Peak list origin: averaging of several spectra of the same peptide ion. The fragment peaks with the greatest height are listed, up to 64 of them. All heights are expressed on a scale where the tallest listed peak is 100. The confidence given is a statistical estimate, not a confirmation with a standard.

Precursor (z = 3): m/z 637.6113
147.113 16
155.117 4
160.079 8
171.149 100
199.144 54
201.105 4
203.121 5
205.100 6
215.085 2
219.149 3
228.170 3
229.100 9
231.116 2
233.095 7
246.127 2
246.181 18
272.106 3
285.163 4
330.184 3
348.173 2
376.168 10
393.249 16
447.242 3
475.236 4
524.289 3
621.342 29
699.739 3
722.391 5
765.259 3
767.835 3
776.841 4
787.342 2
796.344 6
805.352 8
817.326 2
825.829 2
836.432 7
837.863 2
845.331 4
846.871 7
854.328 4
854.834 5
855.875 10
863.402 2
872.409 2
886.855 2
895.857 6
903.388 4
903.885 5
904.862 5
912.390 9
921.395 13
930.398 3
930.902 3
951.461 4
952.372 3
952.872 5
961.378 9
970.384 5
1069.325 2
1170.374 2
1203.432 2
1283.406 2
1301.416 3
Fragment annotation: 147.113 -> y1, 246.181 -> y2, 393.249 -> y3, 524.289 -> y4, 621.342 -> y5, 722.391 -> y6, 836.432 -> y7, 951.461 -> y8, 199.144 -> b2, 330.184 -> b3, 228.170 -> y2-H2O, 171.149 -> a2, 201.105 -> int. PM-CO, 203.121 -> int. VM-CO, 229.100 -> int. PM, 231.116 -> int. VM, 376.168 -> int. PMF, 475.236 -> int. PMFV
Best hit: VVMT(ph)GPS(ph)KDNTPMFVK
Certainty: almost certain
Alternatives: none in contention
PTMs: phosphorylation on T4 and phosphorylation on S7
Molecular formula: C77H129N19O29P2S2
Monoisotopic mass: 1909.8120 Da
Backbone bonds with an ion: 10 of 15
Protein match: Glyceraldehyde-3-phosphate dehydrogenase A (gapA, P0A9B2)
Residues: 117-132
Species: Escherichia coli

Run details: The biological source of the sample is Escherichia coli. How were the ions fragmented? By HCD.